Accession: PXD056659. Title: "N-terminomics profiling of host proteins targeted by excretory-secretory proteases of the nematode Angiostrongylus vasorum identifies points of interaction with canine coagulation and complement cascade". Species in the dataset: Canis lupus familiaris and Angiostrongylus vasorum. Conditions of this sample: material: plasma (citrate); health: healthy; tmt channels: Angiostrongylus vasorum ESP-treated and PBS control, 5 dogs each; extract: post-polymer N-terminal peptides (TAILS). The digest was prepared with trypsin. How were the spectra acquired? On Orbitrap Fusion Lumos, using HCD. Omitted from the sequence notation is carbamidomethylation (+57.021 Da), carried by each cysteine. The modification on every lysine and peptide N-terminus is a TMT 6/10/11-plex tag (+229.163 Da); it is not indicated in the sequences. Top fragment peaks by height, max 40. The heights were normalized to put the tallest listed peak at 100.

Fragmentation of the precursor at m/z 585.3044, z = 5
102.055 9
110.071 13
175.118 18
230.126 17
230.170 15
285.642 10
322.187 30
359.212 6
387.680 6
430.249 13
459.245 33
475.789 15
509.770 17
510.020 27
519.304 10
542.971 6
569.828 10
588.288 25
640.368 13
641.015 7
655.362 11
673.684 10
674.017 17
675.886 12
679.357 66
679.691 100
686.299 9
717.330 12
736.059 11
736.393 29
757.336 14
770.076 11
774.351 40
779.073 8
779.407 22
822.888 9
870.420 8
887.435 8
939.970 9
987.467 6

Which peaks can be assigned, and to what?
102.055 imm(E) | 110.071 imm(H) | 175.118 y1 | 230.126 y3^2+ | 230.170 whole tag | 285.642 y4-18^2+ | 322.187 y2 | 359.212 b1 | 387.680 y6^2+ | 430.249 b2 | 459.245 y3 | 475.789 b4^2+ | 519.304 b5^2+ | 588.288 y4 | 640.368 b7^2+ | 641.015 b12^3+ | 675.886 b8^2+ | 679.357 b13^3+ | 679.691 b13^3+ isotope | 717.330 y5 | 736.059 b15^3+ | 774.351 y6 | 779.073 b16^3+ | 779.407 b16^3+ isotope | 887.435 y7

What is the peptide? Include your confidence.
* EAYKSEIAHRYNDLGEEHFR: 0.99